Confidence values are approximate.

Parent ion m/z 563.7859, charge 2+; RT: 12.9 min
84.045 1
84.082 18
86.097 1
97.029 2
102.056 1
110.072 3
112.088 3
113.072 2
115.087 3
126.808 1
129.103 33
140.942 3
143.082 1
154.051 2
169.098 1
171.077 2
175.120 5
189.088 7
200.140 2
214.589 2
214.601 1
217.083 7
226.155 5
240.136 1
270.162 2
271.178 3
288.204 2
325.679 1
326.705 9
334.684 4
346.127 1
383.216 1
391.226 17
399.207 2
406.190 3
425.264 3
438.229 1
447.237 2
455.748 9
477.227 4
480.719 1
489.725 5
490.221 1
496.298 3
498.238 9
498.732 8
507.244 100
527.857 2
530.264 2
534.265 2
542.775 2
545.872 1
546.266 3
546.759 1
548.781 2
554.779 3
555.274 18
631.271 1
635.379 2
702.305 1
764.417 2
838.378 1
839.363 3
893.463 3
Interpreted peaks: 288.204 is y2 +RL | 425.264 is y3 +H | 496.298 is y4 +A | 326.705 is y5^2 +R | 391.226 is y6^2 +E | 455.748 is y7^2 +E | 217.083 is b2 +SE | 346.127 is b3 +E | 631.271 is b5 +ER | 702.305 is b6 +A | 839.363 is b7 +H | 498.238 is b8^2 +R | 271.178 is y2-NH3 | 635.379 is y5-NH3 | 764.417 is y6-NH3 | 893.463 is y7-NH3 | 447.237 is y7-NH3^2 | 489.725 is b8-NH3^2 | 189.088 is a2 | 554.779 is prec-H2O^2 | 555.274 is prec-NH3^2 | 84.045 is imm E-H2O | 86.097 is imm L/I | 102.056 is imm E | 110.072 is imm H | 112.088 is imm R-NH3
Interpretation: SEEERAHRL
Confidence in the match: very high
Chemical formula: C45H75N17O17
Share of listed intensity explained: 35%
Bonds covered: 7 of 8
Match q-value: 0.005
Species: Homo sapiens
Precursor neutral mass: 1125.557 Da
Order taken from the database: S1-E2

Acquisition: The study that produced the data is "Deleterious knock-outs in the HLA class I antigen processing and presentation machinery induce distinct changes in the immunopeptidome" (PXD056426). Sample origin: Homo sapiens. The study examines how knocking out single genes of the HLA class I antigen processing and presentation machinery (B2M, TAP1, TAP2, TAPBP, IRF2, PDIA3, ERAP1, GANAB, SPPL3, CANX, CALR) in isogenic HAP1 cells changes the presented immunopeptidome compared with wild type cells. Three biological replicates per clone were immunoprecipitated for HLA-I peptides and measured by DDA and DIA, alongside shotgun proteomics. Recorded for this sample: strain: HAP1; material: cultured cells; extract: HLA class I immunopeptides (W6/32 immunoprecipitation). No protease digestion was performed before the peptides were measured. Setup: Q Exactive HF, HCD.